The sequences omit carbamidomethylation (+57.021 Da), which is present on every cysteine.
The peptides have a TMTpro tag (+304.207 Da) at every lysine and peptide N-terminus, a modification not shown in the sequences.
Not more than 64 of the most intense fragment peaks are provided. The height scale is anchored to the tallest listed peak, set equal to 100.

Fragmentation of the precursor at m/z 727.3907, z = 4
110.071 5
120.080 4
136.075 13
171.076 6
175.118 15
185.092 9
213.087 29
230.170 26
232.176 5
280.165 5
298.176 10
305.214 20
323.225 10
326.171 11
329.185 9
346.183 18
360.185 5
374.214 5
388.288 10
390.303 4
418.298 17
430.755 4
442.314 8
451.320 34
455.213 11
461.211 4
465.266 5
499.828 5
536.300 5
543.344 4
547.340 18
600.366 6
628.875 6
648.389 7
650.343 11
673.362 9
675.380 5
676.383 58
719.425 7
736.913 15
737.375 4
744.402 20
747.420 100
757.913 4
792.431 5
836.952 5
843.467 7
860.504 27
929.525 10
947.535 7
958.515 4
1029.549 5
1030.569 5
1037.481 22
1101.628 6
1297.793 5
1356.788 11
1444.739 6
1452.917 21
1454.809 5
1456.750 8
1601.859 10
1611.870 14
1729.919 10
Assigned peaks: {"451.320": "y1", "442.314": "y2^2+", "499.828": "y3^2+", "543.344": "y4^2+", "600.366": "y5^2+", "628.875": "y6^2+", "736.913": "y8^2+", "1601.859": "y9", "836.952": "y10^2+", "1729.919": "y11", "418.298": "b1", "547.340": "b2", "676.383": "b3", "747.420": "b4", "860.504": "b5", "947.535": "b6", "1454.809": "y8-H2O", "792.431": "y9-H2O^2+", "929.525": "b6-H2O", "1030.569": "b7-H2O", "390.303": "a1", "648.389": "a3", "719.425": "a4", "305.214": "whole tag"}
Possible sequences:
1) LEEALSTEGAEDTGNSDKK 99%
Calculated mass: 2905.5338 Da; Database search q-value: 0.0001; Source protein: Protein phosphatase 1G (Ppm1g, Q61074); Location: 519-537; Taxon: Mus musculus; Observed mass: 2905.534 Da

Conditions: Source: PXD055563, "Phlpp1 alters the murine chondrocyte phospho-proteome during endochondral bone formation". Taxonomy: Mus musculus. Sample conditions: material: chondrocytes; extract: total protein (unenriched); fraction: 07. Protease: trypsin. Source instrument: Orbitrap Fusion Lumos.